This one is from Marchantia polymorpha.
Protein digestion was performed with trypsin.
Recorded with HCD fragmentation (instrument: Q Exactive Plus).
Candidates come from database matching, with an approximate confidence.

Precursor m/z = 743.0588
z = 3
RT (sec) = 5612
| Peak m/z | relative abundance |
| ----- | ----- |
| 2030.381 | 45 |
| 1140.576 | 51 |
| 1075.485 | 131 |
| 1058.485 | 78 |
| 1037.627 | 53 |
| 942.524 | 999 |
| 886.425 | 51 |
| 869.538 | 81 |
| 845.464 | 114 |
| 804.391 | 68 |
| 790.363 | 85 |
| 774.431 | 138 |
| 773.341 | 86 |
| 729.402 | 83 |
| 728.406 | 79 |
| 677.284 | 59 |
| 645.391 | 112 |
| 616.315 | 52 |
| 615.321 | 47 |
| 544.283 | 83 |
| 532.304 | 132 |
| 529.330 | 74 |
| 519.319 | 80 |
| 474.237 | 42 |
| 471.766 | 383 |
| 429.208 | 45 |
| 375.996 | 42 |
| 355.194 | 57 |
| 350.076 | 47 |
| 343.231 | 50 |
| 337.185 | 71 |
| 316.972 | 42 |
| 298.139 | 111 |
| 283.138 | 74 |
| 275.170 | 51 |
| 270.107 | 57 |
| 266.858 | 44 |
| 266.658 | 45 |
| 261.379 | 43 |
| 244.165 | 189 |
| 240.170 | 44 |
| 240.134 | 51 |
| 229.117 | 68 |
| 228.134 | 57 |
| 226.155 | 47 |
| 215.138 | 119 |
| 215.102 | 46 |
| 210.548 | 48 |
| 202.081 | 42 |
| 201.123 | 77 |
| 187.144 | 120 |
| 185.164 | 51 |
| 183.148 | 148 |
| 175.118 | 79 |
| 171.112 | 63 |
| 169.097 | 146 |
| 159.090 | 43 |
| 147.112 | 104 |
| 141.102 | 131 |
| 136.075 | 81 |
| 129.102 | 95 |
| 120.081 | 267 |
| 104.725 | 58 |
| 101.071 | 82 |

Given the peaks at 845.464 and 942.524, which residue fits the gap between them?
Gap of 97.060 observed, consistent with residue mass 97.053 for proline (P).

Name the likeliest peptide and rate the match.
VDFSNNLLDGPIPAELGSLQK
Probability correct: 99%

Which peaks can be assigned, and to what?
147.112 [y1] | 275.170 [y2] | 532.304 [y5] | 266.658 [y5²⁺] | 645.391 [y6] | 774.431 [y7] | 845.464 [y8] | 942.524 [y9] | 471.766 [y9²⁺] | 215.102 [b2] | 677.284 [b6] | 790.363 [b7] | 1075.485 [b10] | 129.102 [y1-H2O] | 773.341 [b7-NH3] | 886.425 [b8-NH3] | 1058.485 [b10-NH3] | 141.102 [int. PA-CO] | 169.097 [int. PA] | 171.112 [int. LG] | 201.123 [int. SL] | 202.081 [int. SN] | 228.134 [int. NL] | 229.117 [int. LD] | 270.107 [int. DGP] | 298.139 [int. PAE] | 429.208 [int. SNNL] | 101.071 [imm. Q] | 120.081 [imm. F]

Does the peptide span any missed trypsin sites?
The peptide contains none.

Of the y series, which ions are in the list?
y1, y2, y5, y6, y7, y8 and y9.

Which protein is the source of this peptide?
Uncharacterized protein (AXG93_1864s1120, A0A176WR33), residues 266 to 286.

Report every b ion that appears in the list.
b2, b6, b7 and b10.